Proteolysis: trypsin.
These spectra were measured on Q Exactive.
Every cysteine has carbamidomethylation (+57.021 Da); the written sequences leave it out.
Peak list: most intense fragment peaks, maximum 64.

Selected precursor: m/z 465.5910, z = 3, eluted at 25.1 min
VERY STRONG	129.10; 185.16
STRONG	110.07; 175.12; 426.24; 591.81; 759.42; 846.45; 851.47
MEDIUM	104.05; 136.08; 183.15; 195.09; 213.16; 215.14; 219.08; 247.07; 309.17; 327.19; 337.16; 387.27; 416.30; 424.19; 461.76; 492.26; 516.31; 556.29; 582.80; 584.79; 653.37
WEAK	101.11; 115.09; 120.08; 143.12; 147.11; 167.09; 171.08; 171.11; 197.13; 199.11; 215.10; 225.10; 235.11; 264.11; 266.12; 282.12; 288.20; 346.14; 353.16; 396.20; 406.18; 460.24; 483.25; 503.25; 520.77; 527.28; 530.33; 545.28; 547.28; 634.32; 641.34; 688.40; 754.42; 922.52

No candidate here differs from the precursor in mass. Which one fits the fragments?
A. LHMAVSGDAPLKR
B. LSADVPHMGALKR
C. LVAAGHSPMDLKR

Answer C: LVAAGHSPMDLKR. The matched b and y ions number 3 for A, 3 for B and 10 for C.

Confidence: high, 99%
Fragment ions: 101.11: imm. K; 104.05: imm. M; 110.07: imm. H; 143.12: internal VA-CO; 167.09: internal GH-CO; 171.11: internal VA; 175.12: y1; 185.16: a2; 195.09: internal GH; 213.16: b2; 219.08: internal MD-CO; 225.10: internal HS; 247.07: internal MD; 264.11: internal GHS-H2O; 266.12: internal AGH; 282.12: internal GHS; 337.16: internal AAGH; 353.16: internal AGHS; 416.30: y3; 483.25: y8-H2O²⁺; 492.26: y8²⁺; 520.77: y9²⁺; 547.28: y10-H2O²⁺; 556.29: y10²⁺; 582.80: y11-H2O²⁺; 591.81: y11²⁺; 641.34: y12²⁺; 759.42: y6; 846.45: y7